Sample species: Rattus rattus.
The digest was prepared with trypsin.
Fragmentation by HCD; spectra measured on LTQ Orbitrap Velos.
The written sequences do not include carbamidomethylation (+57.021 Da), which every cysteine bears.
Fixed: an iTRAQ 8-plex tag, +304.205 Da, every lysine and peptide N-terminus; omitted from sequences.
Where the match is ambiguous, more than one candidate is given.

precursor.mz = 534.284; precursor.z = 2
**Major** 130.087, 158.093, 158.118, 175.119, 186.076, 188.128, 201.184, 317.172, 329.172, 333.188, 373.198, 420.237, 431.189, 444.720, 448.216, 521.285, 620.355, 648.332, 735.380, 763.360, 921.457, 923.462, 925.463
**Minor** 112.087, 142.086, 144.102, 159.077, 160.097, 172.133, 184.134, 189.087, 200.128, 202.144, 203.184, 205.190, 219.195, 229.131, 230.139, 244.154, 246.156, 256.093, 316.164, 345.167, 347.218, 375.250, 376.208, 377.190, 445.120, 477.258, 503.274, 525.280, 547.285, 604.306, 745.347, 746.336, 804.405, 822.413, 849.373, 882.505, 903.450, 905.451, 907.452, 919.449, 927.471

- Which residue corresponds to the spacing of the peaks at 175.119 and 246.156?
  The step is 71.037; alanine (A) has residue mass 71.037 and matches it.

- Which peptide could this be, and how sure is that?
  1. DTVDSAR, probability 99%

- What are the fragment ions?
  112.087 = R-17 immonium, 158.093 = y1-17, 159.077 = int SA, 175.119 = y1, 229.131 = y2-17, 246.156 = y2, 316.164 = y3-17, 333.188 = y3, 420.237 = b1, 431.189 = y4-17, 448.216 = y4, 503.274 = b2-18, 521.285 = b2, 525.280 = p-18^2+, 547.285 = y5, 620.355 = b3, 648.332 = y6, 735.380 = b4, 804.405 = b5-18, 822.413 = b5

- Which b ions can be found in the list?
  b1, b2, b3, b4 and b5.

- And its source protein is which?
  Fibronectin type III domain containing 3a (Fndc3a, A0A8I6AXU9, Rattus norvegicus), residues 1177 to 1183.

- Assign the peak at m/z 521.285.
  The peak at m/z 521.285 comes from b2, that is, the first 2 residues (DT), charge 1+.

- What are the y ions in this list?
  y1, y2, y3, y4, y5 and y6.